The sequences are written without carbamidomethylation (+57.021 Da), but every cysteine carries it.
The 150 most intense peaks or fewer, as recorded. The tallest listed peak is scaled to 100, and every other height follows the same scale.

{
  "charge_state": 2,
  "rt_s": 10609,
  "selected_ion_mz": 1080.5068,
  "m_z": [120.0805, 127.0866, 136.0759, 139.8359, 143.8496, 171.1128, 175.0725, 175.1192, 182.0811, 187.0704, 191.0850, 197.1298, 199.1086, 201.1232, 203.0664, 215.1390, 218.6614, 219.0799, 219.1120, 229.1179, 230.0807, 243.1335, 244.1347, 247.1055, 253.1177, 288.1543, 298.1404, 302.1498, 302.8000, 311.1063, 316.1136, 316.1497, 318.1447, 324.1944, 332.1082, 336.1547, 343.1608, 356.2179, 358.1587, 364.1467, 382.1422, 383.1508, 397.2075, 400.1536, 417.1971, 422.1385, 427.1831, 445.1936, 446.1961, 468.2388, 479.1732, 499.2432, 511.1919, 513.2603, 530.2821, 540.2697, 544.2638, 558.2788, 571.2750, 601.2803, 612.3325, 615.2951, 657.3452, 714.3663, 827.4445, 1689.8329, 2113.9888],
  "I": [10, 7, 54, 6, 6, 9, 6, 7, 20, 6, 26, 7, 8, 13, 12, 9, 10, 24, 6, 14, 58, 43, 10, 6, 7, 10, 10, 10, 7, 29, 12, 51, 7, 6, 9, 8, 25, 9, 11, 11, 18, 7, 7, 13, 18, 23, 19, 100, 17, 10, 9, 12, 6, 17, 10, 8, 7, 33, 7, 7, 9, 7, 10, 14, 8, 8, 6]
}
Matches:
1) SDIEIVGINDLLDAEYM[+15.9949]AY (confidence 99%)
Molecular formula: C95H146N20O35S; Precursor error: +0.5 ppm; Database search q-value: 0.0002; Protein match: Glyceraldehyde-3-phosphate dehydrogenase (gapA, B4EXT7); Position in protein: 25-43; Species: Proteus mirabilis
Assigned peaks:
| m/z | ion |
|---|---|
| 182.0811 | y_1 +Y |
| 253.1177 | y_2 +A |
| 400.1536 | y_3 +M[+15.9949] |
| 203.0664 | b_2 +SD |
| 316.1497 | b_3 +I |
| 445.1936 | b_4 +E |
| 558.2788 | b_5 +I |
| 657.3452 | b_6 +V |
| 714.3663 | b_7 +G |
| 827.4445 | b_8 +I |
| 336.1547 | y_3-CH4SO |
| 382.1422 | y_3-H2O |
| 298.1404 | b_3-H2O |
| 427.1831 | b_4-H2O |
| 540.2697 | b_5-H2O |
| 175.0725 | a_2 |
| 288.1543 | a_3 |
| 417.1971 | a_4 |
| 530.2821 | a_5 |
| 316.1136 | internal DAE |
| 343.1608 | internal IND |
| 356.2179 | internal IEI |
| 358.1587 | internal DIE |
| 136.0759 | Y immonium |
| 446.1961 | b_4 M+1 |

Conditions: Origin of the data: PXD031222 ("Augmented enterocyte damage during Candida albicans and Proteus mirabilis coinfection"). Species in the dataset: Candida albicans and Proteus mirabilis HI4320. Experimental condition: strain: HI4320; medium: KBM cell culture medium; treatment: none (unconditioned medium); time: 5 h. Peptides were generated by digestion with trypsin. Acquisition instrument: Q Exactive HF.